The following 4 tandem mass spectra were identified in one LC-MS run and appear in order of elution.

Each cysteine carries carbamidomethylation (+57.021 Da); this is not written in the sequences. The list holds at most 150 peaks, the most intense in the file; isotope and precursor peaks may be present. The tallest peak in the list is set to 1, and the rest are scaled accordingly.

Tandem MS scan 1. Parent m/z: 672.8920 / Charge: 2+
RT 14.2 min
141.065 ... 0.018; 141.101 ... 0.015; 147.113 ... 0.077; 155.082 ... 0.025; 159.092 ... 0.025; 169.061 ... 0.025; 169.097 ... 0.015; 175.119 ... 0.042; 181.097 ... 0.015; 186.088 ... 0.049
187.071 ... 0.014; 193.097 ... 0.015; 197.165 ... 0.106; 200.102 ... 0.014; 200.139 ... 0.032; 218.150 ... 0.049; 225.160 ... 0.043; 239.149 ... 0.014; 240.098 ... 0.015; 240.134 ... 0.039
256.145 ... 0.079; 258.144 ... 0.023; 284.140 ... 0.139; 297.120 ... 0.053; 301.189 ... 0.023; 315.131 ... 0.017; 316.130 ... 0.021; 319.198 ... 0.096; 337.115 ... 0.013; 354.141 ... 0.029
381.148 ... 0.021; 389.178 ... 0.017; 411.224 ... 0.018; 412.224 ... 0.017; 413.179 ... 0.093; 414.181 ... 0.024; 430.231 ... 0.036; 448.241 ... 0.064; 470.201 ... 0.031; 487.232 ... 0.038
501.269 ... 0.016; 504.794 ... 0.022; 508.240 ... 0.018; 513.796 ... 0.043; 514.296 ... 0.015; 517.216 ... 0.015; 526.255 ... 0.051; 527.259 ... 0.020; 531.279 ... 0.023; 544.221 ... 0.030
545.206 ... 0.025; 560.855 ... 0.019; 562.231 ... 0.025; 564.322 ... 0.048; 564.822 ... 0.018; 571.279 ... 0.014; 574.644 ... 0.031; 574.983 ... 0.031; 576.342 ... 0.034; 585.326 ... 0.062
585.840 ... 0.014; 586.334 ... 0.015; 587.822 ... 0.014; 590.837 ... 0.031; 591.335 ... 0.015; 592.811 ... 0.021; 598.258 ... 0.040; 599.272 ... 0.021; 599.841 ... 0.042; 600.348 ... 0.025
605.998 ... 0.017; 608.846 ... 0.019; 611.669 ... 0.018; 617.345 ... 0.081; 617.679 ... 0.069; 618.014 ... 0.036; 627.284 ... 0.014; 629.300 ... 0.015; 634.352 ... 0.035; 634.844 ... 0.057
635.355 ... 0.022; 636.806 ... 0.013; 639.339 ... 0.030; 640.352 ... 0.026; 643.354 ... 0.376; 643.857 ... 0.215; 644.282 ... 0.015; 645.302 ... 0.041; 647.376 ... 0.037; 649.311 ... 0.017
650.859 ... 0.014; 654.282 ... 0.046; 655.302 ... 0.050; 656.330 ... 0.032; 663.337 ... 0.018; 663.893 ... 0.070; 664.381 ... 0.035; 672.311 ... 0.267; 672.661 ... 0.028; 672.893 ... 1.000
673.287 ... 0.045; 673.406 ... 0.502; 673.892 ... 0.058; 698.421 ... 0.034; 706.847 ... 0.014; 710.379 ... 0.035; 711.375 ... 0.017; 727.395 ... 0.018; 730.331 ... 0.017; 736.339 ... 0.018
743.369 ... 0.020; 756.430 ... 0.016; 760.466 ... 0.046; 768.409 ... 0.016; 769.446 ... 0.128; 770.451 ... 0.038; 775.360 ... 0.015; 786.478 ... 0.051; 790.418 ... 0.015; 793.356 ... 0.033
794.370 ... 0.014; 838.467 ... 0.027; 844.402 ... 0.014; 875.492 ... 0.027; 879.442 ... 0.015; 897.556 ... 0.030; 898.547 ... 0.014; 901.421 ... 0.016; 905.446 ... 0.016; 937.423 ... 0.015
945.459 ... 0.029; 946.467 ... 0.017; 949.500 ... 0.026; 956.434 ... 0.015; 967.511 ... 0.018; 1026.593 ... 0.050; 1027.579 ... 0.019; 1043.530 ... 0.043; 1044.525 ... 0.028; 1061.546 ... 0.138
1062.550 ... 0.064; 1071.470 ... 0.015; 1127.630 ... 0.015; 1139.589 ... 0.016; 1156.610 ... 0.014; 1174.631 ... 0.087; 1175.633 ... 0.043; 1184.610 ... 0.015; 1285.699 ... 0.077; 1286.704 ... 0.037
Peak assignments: y1 +K = 147.113; y3 +AT = 319.198; y4 +E = 448.241; y5 +K = 576.342; y8 +EIG = 875.492; y11^2 +EIV = 608.846; b2 +KE = 258.144; b7 = 769.446; b8 +K = 897.556; b9 +E = 1026.593; b9^2 = 513.796; b11^2 +AT = 599.841; y3-H2O = 301.189; y4-H2O = 430.231; b2-H2O = 240.134; b9-H2O^2 = 504.794; b11-H2O^2 = 590.837; prec-H2O^2 = 663.893; prec-NH3^2 = 664.381; prec^2 = 672.893; b9^2 M+1 = 514.296; b11-H2O^2 M+1 = 591.335; b11^2 M+1 = 600.348; b7 M+1 = 770.451
Proposed peptide: KEIVEIGKEATK [probable, 90%]; else KEIVEIGKETAK [outside chance, 10%]
These differ by one swap of neighbours.
Calculated monoisotopic mass: 1343.7660 Da
Precursor neutral mass: 1343.769 Da

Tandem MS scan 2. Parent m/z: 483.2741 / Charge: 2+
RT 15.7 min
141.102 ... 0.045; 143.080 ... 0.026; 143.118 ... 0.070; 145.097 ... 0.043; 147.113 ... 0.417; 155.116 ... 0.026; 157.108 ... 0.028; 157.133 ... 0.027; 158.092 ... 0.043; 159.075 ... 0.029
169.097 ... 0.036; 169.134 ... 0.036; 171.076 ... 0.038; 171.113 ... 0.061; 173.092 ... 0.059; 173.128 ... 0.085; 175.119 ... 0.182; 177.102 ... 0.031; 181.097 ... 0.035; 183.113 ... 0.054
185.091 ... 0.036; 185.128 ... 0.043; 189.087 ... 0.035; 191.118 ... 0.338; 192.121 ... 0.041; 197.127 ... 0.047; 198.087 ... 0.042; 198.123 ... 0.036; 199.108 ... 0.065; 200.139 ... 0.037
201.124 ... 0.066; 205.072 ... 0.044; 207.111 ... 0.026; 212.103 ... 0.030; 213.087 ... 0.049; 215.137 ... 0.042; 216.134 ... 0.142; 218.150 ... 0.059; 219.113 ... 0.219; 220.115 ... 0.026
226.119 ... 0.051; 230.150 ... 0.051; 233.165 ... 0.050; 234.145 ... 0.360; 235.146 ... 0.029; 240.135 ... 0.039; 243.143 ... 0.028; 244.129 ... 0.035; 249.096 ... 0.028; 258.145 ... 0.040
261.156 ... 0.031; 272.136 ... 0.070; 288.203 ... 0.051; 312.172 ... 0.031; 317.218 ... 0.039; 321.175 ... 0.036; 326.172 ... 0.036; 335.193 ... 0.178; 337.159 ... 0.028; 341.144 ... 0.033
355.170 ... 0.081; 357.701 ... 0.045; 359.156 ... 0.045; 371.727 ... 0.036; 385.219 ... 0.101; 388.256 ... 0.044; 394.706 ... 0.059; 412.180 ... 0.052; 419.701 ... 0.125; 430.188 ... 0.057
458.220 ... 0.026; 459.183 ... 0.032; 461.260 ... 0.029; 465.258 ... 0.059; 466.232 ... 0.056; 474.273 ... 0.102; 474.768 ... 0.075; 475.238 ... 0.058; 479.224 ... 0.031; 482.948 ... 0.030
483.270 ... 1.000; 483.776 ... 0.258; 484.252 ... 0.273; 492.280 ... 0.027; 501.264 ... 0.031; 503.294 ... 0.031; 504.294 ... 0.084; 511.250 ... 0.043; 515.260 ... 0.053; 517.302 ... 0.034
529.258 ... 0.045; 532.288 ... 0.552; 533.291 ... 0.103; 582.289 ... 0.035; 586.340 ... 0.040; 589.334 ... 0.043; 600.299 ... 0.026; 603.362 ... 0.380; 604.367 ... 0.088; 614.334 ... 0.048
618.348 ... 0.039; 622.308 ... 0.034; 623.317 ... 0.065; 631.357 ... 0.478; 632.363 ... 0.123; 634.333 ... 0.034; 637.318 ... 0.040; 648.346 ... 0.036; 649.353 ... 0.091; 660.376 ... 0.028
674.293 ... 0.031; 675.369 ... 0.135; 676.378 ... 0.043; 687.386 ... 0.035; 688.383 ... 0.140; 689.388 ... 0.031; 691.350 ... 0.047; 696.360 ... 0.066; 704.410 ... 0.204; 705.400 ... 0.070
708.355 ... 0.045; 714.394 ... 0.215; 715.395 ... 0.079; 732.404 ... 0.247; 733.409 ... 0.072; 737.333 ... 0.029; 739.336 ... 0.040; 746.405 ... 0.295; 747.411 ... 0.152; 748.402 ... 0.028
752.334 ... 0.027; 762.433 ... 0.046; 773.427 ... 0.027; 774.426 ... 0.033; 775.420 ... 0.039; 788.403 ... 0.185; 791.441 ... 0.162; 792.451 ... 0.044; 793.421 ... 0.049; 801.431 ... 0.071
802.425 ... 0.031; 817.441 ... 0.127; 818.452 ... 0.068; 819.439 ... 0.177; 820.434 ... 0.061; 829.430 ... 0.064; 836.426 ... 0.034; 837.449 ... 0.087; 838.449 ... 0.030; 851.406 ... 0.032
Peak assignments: y1 +K = 147.113; y2 +S = 234.145; y3 +T = 335.193; b2 +RD = 272.136; b3 +L = 385.219; b4 +F = 532.288; b5 +V = 631.357; b6 +T = 732.404; b7 +S = 819.439; y2-H2O = 216.134; b4-NH3 = 515.260; b5-NH3 = 614.334; b6-H2O = 714.394; b6-H2O^2 = 357.701; b7-H2O = 801.431; a4 = 504.294; a5 = 603.362; a6 = 704.410; a7 = 791.441; prec-H2O^2 = 474.273; y2 M+1 = 235.146; b4 M+1 = 533.291; a5 M+1 = 604.367; b5 M+1 = 632.363; b6-H2O M+1 = 715.395; b6 M+1 = 733.409; a7 M+1 = 792.451
Proposed peptide: RDLFVTSK [secure, 99%]
Calculated monoisotopic mass: 964.5342 Da
Precursor neutral mass: 964.534 Da

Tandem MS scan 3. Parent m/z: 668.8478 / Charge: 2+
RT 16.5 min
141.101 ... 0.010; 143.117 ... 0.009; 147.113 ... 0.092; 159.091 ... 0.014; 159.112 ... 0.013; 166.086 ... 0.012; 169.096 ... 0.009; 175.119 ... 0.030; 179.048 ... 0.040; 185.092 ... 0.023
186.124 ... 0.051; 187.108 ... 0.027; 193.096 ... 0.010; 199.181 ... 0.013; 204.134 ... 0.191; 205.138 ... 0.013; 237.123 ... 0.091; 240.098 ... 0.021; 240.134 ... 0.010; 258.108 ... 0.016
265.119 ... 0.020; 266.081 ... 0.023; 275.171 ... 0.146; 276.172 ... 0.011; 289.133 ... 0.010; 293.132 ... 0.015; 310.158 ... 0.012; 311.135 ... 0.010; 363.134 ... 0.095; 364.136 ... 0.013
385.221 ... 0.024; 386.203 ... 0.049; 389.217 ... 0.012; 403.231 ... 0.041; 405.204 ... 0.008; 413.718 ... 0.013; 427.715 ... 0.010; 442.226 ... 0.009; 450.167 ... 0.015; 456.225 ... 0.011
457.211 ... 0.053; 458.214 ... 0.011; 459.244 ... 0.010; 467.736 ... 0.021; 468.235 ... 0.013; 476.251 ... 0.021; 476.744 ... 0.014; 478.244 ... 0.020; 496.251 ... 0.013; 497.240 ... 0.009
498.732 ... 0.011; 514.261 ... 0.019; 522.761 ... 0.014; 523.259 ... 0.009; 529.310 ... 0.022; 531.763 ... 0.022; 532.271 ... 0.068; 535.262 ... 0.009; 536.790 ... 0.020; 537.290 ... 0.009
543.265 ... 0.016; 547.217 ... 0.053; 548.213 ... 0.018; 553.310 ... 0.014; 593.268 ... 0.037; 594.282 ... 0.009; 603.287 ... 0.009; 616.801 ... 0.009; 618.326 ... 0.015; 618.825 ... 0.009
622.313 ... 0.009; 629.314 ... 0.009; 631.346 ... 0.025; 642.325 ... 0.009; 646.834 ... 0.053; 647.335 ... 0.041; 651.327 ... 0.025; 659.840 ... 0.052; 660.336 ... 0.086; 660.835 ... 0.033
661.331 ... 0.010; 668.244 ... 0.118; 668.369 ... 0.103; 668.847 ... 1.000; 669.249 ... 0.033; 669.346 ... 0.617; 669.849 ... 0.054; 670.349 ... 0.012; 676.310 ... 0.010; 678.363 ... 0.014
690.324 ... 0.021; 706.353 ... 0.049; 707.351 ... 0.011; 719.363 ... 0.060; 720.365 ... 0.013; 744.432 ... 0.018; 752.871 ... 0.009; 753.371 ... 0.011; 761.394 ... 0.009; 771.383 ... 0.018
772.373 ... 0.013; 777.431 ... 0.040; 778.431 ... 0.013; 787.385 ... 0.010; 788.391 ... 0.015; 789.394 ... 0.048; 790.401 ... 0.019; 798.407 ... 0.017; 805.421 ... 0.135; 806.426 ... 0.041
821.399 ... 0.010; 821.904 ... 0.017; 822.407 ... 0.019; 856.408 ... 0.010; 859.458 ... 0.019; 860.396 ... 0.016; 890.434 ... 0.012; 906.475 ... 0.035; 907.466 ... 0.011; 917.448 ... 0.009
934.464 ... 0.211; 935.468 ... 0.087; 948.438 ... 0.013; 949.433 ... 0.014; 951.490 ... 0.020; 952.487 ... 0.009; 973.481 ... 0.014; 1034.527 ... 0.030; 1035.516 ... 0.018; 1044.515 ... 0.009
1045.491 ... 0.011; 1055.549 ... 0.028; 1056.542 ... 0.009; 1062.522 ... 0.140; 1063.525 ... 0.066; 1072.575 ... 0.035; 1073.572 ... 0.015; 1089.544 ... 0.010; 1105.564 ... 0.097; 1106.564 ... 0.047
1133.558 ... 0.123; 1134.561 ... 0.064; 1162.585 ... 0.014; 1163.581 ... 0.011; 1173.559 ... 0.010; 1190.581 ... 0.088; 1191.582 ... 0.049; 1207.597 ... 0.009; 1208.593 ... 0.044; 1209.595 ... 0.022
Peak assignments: y1 +K = 147.113; y2 +G = 204.134; y3 +A = 275.171; y4 +Q = 403.231; y5 +E = 532.271; y6 +V = 631.346; y7 +L = 744.432; y8 +D = 859.458; y10 +GR = 1072.575; y10^2 = 536.790; y11^2 +Y = 618.326; b2 +TY = 265.119; b4 +GR = 478.244; b5 +D = 593.268; b6 +L = 706.353; b7 +V = 805.421; b8 +E = 934.464; b8^2 = 467.736; b9 +Q = 1062.522; b9^2 = 531.763; b10 +A = 1133.558; b11 +G = 1190.581; y2-H2O = 186.124; y2-NH3 = 187.108; y4-H2O = 385.221; y4-NH3 = 386.203; y5-H2O = 514.261; y10-NH3 = 1055.549; b7-NH3 = 788.391; b9-H2O = 1044.515; b9-NH3 = 1045.491; b9-H2O^2 = 522.761; b11-NH3 = 1173.559; a2 = 237.123; a7 = 777.431; a9 = 1034.527; a10 = 1105.564; a11 = 1162.585; prec-H2O^2 = 659.840; prec-NH3^2 = 660.336; prec^2 = 668.847; internal-EQ-H2O = 240.098; internal-EQ = 258.108; y2 M+1 = 205.138; y3 M+1 = 276.172; b8^2 M+1 = 468.235; b9-H2O^2 M+1 = 523.259; y10^2 M+1 = 537.290; y11^2 M+1 = 618.825; prec-NH3^2 M+1 = 660.835; prec-NH3^2 M+2 = 661.331; prec^2 M+1 = 669.346; prec^2 M+2 = 669.849; prec^2 M+3 = 670.349; b6 M+1 = 707.351; a7 M+1 = 778.431; b7 M+1 = 806.426; b8 M+1 = 935.468; b9 M+1 = 1063.525; y10 M+1 = 1073.572; a10 M+1 = 1106.564; b10 M+1 = 1134.561; a11 M+1 = 1163.581; b11 M+1 = 1191.582
Proposed peptide: TYGRDLVEQAGK [secure, 99%]
Calculated monoisotopic mass: 1335.6783 Da
Precursor neutral mass: 1335.681 Da

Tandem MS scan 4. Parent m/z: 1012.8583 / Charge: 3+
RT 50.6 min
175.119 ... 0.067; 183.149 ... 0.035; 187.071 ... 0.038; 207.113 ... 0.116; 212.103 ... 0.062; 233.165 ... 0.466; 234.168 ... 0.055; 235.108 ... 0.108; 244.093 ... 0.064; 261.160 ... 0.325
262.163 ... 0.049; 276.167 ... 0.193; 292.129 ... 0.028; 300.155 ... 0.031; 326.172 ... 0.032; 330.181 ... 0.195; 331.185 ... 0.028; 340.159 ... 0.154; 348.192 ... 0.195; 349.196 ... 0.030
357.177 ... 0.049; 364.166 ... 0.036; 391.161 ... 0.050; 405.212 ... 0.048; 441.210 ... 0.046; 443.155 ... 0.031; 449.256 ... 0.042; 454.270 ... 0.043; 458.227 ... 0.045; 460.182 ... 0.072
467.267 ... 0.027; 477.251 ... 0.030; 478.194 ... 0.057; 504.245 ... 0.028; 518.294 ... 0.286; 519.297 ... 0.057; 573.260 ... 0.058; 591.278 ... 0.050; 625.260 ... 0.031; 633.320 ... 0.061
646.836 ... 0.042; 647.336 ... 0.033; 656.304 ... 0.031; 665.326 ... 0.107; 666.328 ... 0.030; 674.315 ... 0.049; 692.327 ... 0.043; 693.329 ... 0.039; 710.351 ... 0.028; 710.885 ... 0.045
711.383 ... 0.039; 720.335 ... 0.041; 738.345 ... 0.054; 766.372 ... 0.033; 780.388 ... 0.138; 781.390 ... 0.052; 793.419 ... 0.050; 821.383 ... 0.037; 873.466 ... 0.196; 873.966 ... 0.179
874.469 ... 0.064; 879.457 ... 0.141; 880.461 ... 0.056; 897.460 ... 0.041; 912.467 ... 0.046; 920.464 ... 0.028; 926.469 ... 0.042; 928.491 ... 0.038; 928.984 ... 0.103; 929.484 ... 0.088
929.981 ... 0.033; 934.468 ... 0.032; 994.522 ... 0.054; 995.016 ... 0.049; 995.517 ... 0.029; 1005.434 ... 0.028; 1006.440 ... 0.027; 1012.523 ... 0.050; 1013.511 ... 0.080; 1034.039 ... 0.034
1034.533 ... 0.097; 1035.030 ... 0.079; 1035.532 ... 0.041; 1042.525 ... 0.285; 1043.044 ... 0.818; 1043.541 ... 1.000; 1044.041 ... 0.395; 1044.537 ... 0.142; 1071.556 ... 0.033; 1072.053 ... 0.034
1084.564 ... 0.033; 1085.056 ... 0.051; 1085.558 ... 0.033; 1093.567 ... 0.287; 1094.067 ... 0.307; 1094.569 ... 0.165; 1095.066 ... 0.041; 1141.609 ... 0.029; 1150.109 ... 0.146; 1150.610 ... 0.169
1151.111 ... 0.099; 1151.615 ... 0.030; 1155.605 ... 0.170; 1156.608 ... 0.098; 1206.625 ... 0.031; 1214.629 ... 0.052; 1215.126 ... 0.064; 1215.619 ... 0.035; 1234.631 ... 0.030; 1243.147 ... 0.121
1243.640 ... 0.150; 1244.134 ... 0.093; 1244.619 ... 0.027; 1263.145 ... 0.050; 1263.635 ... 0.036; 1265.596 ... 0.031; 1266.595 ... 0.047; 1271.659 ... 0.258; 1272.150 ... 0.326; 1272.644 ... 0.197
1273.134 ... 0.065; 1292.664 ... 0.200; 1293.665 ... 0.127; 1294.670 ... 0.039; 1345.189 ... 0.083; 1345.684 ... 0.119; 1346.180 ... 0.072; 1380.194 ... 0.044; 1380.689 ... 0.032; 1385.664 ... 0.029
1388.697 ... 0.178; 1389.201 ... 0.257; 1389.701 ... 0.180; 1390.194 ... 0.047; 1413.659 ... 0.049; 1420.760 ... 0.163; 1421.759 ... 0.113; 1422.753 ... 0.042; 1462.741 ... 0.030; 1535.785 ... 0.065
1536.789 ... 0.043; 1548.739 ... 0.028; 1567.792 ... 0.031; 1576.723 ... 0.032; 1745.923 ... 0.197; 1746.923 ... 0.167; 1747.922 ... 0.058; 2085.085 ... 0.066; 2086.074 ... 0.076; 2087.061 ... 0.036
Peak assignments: y1 +R = 175.119; y2 +T = 276.167; y3 +E = 405.212; y4 +L = 518.294; y5 +D = 633.320; y6 +F = 780.388; y7 +V = 879.457; y8 +Y = 1042.525; y9 +L = 1155.605; y10 +H = 1292.664; y10^2 = 646.836; y11 +K = 1420.760; y11^2 = 710.885; y12 +D = 1535.785; y14 +PI = 1745.923; y14^2 = 873.466; y16^2 +NQ = 994.522; y17 +P = 2085.085; y17^2 = 1043.044; y18^2 +T = 1093.567; y19^2 +L = 1150.109; y20^2 +E = 1214.629; y21^2 +G = 1243.147; y22^2 +G = 1271.659; y23^2 +F = 1345.189; b2 +IF = 261.160; b3 +S = 348.192; b7 = 738.345; b13 = 1388.697; y15-H2O^2 = 928.491; y15-NH3^2 = 928.984; y17-H2O^2 = 1034.039; y17-NH3^2 = 1034.533; y18-H2O^2 = 1084.564; y18-NH3^2 = 1085.056; y21-NH3^2 = 1234.631; y22-NH3^2 = 1263.145; y24-NH3^2 = 1380.194; b3-H2O = 330.181; b4-H2O = 477.251; b7-H2O = 720.335; b9-H2O = 934.468; a2 = 233.165; a7 = 710.351; internal-GE = 187.071; internal-FS-CO = 207.113; internal-PN = 212.103; internal-FS = 235.108; internal-GGE = 244.093; internal-SFG = 292.129; internal-GEL = 300.155; internal-PID = 326.172; internal-PNQ = 340.159; internal-GGEL = 357.177; internal-FGGE = 391.161; internal-TPNQ = 441.210; internal-PIDK = 454.270; internal-PNQPID = 665.326; a2 M+1 = 234.168; b2 M+1 = 262.163; b3-H2O M+1 = 331.185; b3 M+1 = 349.196; y4 M+1 = 519.297; y10^2 M+1 = 647.336; internal-PNQPID M+1 = 666.328; y11^2 M+1 = 711.383; y6 M+1 = 781.390; y14^2 M+1 = 873.966; y14^2 M+2 = 874.469; y7 M+1 = 880.461; y15-NH3^2 M+1 = 929.484; y15-NH3^2 M+2 = 929.981; y16^2 M+1 = 995.016; y16^2 M+2 = 995.517; y17-NH3^2 M+1 = 1035.030; y17-NH3^2 M+2 = 1035.532; y17^2 M+1 = 1043.541; y17^2 M+2 = 1044.041; y17^2 M+3 = 1044.537; y18-NH3^2 M+1 = 1085.558; y18^2 M+1 = 1094.067; y18^2 M+2 = 1094.569; y18^2 M+3 = 1095.066; y19^2 M+1 = 1150.610; y19^2 M+2 = 1151.111; y19^2 M+3 = 1151.615; y9 M+1 = 1156.608; y20^2 M+1 = 1215.126; y20^2 M+2 = 1215.619; y21^2 M+1 = 1243.640; y21^2 M+2 = 1244.134; y22^2 M+1 = 1272.150; y22^2 M+2 = 1272.644; y10 M+1 = 1293.665; y10 M+2 = 1294.670; y23^2 M+1 = 1345.684; y23^2 M+2 = 1346.180; y24-NH3^2 M+1 = 1380.689; b13 M+1 = 1389.701; y11 M+1 = 1421.759; y11 M+2 = 1422.753; y12 M+1 = 1536.789; y14 M+1 = 1746.923; y14 M+2 = 1747.922; y17 M+1 = 2086.074; y17 M+2 = 2087.061
Proposed peptide: IFSFGGELTPNQPIDKHLYVFDLETR [secure, 99%]
Calculated monoisotopic mass: 3035.5393 Da
Precursor neutral mass: 3035.553 Da

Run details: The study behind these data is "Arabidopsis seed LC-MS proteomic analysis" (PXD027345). This one is from Arabidopsis thaliana. Conditions of this sample: strain: Columbia-0; material: germinating seeds; genotype: wild type; extract: total protein, chloroform/methanol precipitation, tryptic digest. The digesting enzyme was trypsin. MS2 spectra: HCD, acquired on Q Exactive HF.